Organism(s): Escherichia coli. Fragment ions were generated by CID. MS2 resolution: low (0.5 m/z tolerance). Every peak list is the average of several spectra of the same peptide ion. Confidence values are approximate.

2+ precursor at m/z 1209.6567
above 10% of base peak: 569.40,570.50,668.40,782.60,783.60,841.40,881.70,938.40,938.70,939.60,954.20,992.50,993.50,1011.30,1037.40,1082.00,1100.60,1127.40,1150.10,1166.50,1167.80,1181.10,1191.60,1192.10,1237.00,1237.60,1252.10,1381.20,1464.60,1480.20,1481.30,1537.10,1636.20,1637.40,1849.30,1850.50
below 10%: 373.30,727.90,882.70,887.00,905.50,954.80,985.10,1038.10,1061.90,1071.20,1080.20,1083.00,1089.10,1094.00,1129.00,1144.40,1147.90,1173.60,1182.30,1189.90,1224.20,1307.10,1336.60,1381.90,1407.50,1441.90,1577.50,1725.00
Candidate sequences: {"C[Pyro-carbamidomethyl]DLIADGIIGAVAEVGVNVPVVVR": "99%"}
Share of listed intensity explained: 35%
Backbone bonds with an ion: 13 of 23
Protein's organism: Escherichia coli
Stretches of unproven order: C1-I8, P20-V21, V22-R24
Labelled peaks: 373.30 -> y3, 569.40 -> y5, 668.40 -> y6, 782.60 -> y7, 881.70 -> y8, 938.40 -> y9, 1037.40 -> y10, 1166.50 -> y11, 1237.60 -> y12, 1336.60 -> y13, 1464.60 -> y15, 841.40 -> b8, 954.20 -> b9, 1011.30 -> b10, 1129.00 -> y23-18^2, 570.50 -> y5 iso1, 783.60 -> y7 iso1, 882.70 -> y8 iso1